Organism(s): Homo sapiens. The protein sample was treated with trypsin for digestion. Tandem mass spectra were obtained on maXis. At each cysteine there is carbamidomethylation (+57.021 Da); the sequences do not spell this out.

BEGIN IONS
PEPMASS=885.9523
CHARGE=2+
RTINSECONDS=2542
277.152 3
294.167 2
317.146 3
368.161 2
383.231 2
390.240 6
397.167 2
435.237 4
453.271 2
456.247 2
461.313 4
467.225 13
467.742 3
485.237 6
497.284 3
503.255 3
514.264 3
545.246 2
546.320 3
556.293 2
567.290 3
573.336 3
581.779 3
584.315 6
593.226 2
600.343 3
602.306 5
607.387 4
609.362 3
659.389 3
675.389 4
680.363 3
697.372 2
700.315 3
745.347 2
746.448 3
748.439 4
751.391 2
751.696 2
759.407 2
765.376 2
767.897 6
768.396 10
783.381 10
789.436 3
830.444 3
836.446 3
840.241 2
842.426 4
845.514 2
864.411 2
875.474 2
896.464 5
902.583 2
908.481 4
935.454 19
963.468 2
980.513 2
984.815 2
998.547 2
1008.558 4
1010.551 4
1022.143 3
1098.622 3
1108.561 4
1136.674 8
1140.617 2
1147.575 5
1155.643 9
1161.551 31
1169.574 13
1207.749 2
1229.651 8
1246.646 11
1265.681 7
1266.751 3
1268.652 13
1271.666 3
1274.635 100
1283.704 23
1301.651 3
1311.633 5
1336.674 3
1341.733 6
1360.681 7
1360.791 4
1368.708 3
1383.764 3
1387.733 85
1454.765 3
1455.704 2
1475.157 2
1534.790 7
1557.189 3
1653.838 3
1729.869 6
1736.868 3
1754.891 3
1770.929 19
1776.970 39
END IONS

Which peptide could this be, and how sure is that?
RHPYFYAPELLFFA
Confidence in the match: 0.98

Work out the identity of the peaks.
b2	294.17
internal-PELL	453.27
y4	497.28
internal-PELLF	600.34
b12^2	767.90
y7	836.45
b6	864.41
b7	935.45
b9	1161.55
a10	1246.65
b10	1274.64
b11	1387.73
b12	1534.79

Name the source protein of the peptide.
Albumin (ALB, P02768), residues 169 to 182.

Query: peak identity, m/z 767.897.
It is b12^2 at m/z 767.897: the first 12 residues (RHPYFYAPELLF), charge 2+.

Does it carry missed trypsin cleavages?
1 in total, after R1.

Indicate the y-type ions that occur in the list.
y4 and y7.